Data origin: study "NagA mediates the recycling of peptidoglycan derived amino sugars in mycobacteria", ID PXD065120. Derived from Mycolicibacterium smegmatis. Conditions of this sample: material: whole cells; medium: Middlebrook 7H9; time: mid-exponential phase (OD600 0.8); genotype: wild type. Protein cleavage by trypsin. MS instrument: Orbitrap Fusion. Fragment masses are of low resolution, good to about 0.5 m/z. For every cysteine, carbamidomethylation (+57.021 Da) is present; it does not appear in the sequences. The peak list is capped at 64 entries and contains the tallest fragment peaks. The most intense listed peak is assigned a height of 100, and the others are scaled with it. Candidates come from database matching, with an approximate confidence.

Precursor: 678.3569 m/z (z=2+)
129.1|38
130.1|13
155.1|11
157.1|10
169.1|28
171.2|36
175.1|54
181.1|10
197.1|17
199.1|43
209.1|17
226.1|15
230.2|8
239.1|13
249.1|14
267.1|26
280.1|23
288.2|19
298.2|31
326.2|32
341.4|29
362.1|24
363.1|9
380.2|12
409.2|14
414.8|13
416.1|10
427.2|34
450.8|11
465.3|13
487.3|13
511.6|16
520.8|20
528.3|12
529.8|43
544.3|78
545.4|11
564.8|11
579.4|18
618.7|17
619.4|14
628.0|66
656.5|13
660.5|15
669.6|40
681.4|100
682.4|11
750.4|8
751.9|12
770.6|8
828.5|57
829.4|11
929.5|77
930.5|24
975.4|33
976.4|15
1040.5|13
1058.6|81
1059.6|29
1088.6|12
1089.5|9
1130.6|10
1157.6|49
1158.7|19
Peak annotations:
y1: 175.1
y2: 288.2
y4: 487.3
y5: 544.3
y6: 681.4
y6^2+: 341.4
y7: 828.5
y7^2+: 414.8
y8: 929.5
y8^2+: 465.3
y9: 1058.6
y9^2+: 529.8
y10: 1157.6
y10^2+: 579.4
y11^2+: 628.0
b2: 199.1
b3: 298.2
b4: 427.2
b5: 528.3
y1-H2O: 157.1
b2-H2O: 181.1
b4-H2O: 409.2
a2: 171.2
y9-H2O or a10: 1040.5
prec-H2O^2+: 669.6
y5 isotope: 545.4
y6 isotope: 682.4
y7 isotope: 829.4
y8 isotope: 930.5
y9 isotope: 1059.6
y10 isotope: 1158.7
Best match: TPVETFHGAQLR
Conf.: 99%
Modified residues: none; Precursor error: -0.1 ppm; Explained intensity: 66%; Bonds covered: 10 of 11; Order taken from the database: A9-Q10